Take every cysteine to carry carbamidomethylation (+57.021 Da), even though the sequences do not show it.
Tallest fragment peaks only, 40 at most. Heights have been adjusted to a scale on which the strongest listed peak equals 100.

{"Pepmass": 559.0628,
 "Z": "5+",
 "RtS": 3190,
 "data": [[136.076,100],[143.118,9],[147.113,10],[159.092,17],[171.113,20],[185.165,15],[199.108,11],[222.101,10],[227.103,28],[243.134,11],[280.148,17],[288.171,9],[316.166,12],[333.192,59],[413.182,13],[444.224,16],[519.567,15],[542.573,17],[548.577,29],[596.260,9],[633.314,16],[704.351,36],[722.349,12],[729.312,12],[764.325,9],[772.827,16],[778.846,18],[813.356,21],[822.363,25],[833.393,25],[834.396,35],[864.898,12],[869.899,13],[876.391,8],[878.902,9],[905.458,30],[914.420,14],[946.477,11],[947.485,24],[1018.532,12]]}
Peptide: VGGSNHSHATQDLHDSIAAGNYPEWK
Reliability: 90%
Modifications: none
Chemical formula: C120H175N37O41
Monoisotopic mass: 2790.2746 Da
Matched intensity: 58%
Cleavages seen: 9 of 25
From protein: Catalase (KK1_030561, A0A151RZ96)
Taxon: Cajanus cajan
Observed mass: 2790.278 Da
Order not fixed by the main ion series: V1-D12, L13-D15, A19-N21, P23-E24
Peak identities: 147.113 (y_1) | 333.192 (y_2) | 280.148 (y_4^2+) | 722.349 (y_5) | 596.260 (b_12^2+) | 778.846 (b_15^2+) | 519.567 (b_15^3+) | 822.363 (b_16^2+) | 548.577 (b_16^3+) | 878.902 (b_17^2+) | 914.420 (b_18^2+) | 316.166 (y_2-NH3) | 444.224 (y_3-H2O) | 876.391 (y_7-NH3) | 813.356 (b_16-H2O^2+) | 869.899 (b_17-H2O^2+) | 199.108 (internal PE-CO) | 227.103 (internal PE) | 413.182 (internal PEW) | 136.076 (imm Y) | 159.092 (imm W)
Likely interfering peptide: VALEACVQAR/2 at m/z 558.79, with 171.113 (b_2) | 633.314 (y_5) | 704.351 (y_6) | 833.393 (y_7) | 946.477 (y_8)

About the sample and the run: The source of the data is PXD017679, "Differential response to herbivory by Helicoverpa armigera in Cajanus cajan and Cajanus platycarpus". Origin (species): Cajanus cajan. Experimental condition: material: leaf. Digested with trypsin. The mass spectrometer used for acquisition was Q Exactive HF.